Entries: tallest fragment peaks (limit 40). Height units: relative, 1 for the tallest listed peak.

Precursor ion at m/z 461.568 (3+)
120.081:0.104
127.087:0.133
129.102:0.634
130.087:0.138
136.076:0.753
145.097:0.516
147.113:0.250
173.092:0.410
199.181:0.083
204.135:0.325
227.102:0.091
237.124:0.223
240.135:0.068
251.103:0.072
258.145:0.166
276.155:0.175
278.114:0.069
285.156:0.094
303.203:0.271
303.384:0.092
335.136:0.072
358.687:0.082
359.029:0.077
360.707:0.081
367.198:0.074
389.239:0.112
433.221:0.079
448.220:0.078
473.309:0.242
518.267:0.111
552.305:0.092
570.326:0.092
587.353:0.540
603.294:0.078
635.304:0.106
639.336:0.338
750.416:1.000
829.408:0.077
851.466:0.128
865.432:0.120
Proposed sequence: LKEM[+15.9949]PESYIEK 99%
Mods: oxidation on M4 | Monoisotopic mass: 1381.6799 Da | Intensity explained: 37% | Backbone bonds with an ion: 7 of 10 | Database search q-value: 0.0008 | Protein match: phenylalanine--tRNA ligase (farsa, A0A2B4S5V8) | Residues: 287-297 | Observed mass: 1381.682 Da
Peak identities: {"129.10": "y1-18", "130.09": "y1-17", "136.08": "imm Y", "147.11": "y1", "258.15": "y2-18", "276.16": "y2", "389.24": "y3", "433.22": "y7^2", "518.27": "b4", "552.31": "y4", "635.30": "y10^2", "639.34": "y5", "865.43": "y7"}

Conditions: Taxonomy: Stylophora pistillata. Sample details: material: whole body tissue; treatment: seawater pCO2 ~940 ppm; time: 62 days; medium: seawater at 28 C; method: Q Exactive HF, label-free. The protein sample was treated with trypsin for digestion. Dissociation method: HCD.